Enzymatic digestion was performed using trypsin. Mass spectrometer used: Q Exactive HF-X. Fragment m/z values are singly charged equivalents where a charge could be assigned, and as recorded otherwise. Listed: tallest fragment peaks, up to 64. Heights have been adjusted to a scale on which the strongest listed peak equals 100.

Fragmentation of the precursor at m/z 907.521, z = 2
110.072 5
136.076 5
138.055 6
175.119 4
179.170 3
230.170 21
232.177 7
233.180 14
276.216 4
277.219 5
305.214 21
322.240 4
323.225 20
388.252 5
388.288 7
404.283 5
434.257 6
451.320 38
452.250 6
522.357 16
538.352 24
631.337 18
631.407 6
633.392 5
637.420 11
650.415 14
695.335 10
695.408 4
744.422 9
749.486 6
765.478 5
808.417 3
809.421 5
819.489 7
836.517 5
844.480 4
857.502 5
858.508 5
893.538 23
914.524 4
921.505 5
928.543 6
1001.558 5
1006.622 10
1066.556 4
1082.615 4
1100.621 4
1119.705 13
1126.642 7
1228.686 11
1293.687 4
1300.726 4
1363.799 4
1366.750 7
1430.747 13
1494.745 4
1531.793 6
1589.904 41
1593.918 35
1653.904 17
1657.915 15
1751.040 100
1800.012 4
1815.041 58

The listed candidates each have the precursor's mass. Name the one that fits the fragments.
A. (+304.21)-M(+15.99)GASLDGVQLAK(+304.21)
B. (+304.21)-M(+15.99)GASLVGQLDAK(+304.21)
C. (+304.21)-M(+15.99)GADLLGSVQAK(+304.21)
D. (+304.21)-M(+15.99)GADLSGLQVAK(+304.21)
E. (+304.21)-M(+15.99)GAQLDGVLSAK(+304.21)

C, peptide (+304.21)-M(+15.99)GADLLGSVQAK(+304.21). The b and y ion matches total 3 for A, 3 for B, 12 for C, 8 for D and 3 for E.

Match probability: 99%
Fragment annotation:
mz,ion
451.320,y1+
522.357,y2+
650.415,y3+
749.486,y4+
836.517,y5+
893.538,y6+
1006.622,y7+
1119.705,y8+
452.250,b1+
695.335,b4+
808.417,b5+
921.505,b6+
633.392,y3-NH3+
819.489,y5-NH3+
631.337,b4-CH4SO+
744.422,b5-CH4SO+
857.502,b6-CH4SO+
914.524,b7-CH4SO+
1001.558,b8-CH4SO+
1100.621,b9-CH4SO+
1228.686,b10-CH4SO+
305.214,intact tag
858.508,b6-CH4SO+ isotope